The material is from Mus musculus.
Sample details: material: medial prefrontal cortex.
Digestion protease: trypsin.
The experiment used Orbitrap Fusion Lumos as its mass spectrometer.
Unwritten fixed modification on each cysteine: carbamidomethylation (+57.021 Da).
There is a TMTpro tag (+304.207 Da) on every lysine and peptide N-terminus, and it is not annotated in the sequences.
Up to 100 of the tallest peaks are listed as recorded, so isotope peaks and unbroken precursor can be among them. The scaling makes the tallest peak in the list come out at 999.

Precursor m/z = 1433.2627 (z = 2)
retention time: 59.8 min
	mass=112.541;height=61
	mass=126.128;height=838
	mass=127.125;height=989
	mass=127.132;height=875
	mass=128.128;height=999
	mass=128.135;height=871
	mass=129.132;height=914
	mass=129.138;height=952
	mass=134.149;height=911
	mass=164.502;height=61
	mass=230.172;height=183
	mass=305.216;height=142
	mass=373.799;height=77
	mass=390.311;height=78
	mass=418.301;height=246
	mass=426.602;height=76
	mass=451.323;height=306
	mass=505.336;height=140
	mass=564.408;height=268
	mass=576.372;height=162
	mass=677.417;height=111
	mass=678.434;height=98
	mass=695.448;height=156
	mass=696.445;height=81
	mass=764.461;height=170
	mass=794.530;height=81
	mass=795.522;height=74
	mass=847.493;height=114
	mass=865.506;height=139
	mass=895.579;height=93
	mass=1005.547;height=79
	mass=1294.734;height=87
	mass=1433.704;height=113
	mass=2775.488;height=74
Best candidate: LSATSTWLEDEGFGATTVMLK
Probability: 0.90
PTMs: only the fixed ones | Elemental formula: C116[13C]14H207N25[15N]4O40S | Error: -0.6 ppm | Bonds covered: 11 of 20 | Source protein: Hypoxia up-regulated protein 1 (Hyou1, Q9JKR6) | Location: 775-795 | Protein's organism: Mus musculus | Measured neutral mass: 2864.511 Da
Marked peaks: 126.13 -> reporter ion | 127.13 -> reporter ion | 127.13 -> reporter ion | 128.13 -> reporter ion | 128.14 -> reporter ion | 129.13 -> reporter ion | 129.14 -> reporter ion | 134.15 -> reporter ion | 305.22 -> tag ion | 390.31 -> a1 | 418.30 -> b1 | 451.32 -> y1 | 505.34 -> b2 | 564.41 -> y2 | 576.37 -> b3 | 677.42 -> b4 | 695.45 -> y3 | 764.46 -> b5 | 794.53 -> y4 | 847.49 -> b6-H2O | 865.51 -> b6 | 895.58 -> y5